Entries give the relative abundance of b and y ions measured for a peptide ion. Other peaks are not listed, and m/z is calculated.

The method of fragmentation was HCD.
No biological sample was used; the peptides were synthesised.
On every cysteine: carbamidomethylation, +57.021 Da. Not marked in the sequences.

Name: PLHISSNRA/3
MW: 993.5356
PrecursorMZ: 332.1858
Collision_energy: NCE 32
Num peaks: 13
174.605 8 b3^2+
211.144 2 b2
246.156 3 y2
274.663 4 b5^2+
348.203 51 b3
360.199 11 y3
392.707 11 y7^2+
447.231 46 y4
449.249 2 y8^2+
461.287 1 b4
534.263 100 y5
647.347 40 y6
784.406 1 y7

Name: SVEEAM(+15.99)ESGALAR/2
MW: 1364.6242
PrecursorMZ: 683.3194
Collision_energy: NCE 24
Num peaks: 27
175.119 20 y1
187.108 82 b2
246.156 43 y2
316.150 48 b3
359.240 32 y3
425.708 12 y8^2+
430.277 13 y4
445.193 39 b4
461.227 19 y9^2+
487.299 52 y5
516.230 25 b5
525.748 9 y10^2+
574.331 81 y6
590.269 93 y11^2+
639.803 6 y12^2+
663.265 12 b6
703.373 82 y7
792.308 14 b7
850.409 94 y8
879.340 7 b8
921.446 100 y9
936.362 2 b9
1007.399 9 b10
1050.488 73 y10
1120.483 8 b11
1179.531 62 y11
1191.520 4 b12

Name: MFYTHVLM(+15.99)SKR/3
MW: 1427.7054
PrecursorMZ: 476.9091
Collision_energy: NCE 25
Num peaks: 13
175.119 3 y1
279.116 14 b2
325.686 1 y5^2+
375.221 1 y6^2+
390.246 2 y3
443.750 16 y7^2+
494.274 17 y8^2+
537.281 3 y4
575.805 100 y9^2+
649.340 90 y10^2+
749.434 4 y6
886.493 1 y7
987.540 1 y8